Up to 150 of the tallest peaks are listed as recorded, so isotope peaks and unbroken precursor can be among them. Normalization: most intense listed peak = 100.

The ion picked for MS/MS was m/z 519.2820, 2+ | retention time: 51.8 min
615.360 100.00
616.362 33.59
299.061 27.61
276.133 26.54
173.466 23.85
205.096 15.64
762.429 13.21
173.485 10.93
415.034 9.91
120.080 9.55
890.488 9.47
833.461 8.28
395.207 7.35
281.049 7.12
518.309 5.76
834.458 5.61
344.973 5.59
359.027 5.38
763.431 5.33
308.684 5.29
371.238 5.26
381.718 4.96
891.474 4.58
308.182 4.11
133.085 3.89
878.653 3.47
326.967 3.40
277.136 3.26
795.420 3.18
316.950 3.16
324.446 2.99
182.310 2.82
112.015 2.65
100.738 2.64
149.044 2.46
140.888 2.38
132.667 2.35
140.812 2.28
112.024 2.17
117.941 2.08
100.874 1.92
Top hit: FGAFPFPVR
Probability correct: 99%
Mods: none | Chemical formula: C53H72N12O10 | Calculated monoisotopic mass: 1036.5494 Da | Precursor error: +0.0 ppm | Intensity explained: 61% | Backbone bonds with an ion: 5 of 8 | Source protein: Curved DNA-binding protein Cdb4 (cdb4, B6JVH1) | Precursor neutral mass: 1036.549 Da | Order not shown by the fragments: P5-F6, P7-R9
Annotated peaks: 120.080 = F immonium, 205.096 = b2, 276.133 = b3, 277.136 = b3 isotope, 308.182 = y5 2+, 371.238 = y3, 381.718 = y6 2+, 615.360 = y5, 616.362 = y5 isotope, 762.429 = y6, 763.431 = y6 isotope, 833.461 = y7, 834.458 = y7 isotope, 890.488 = y8

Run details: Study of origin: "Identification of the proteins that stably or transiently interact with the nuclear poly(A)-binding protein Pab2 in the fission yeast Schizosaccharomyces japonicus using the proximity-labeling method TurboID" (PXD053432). This one is from Schizosaccharomyces japonicus. Cells lysed in RIPA buffer; biotinylated proteins captured on streptavidin beads, trypsin-digested, desalted on SOLAµ plates; label-free nanoLC-MS/MS (Easy-nLC 1200, 60-min C18 gradient) on Orbitrap Fusion; MaxQuant search. Conditions of this sample: material: vegetative cells; genotype: Pab2-TurboID fusion; treatment: bait: Pab2-TurboID proximity labeling; extract: streptavidin enrichment of biotinylated proteins. Digested with trypsin. Acquired on Orbitrap Fusion with HCD.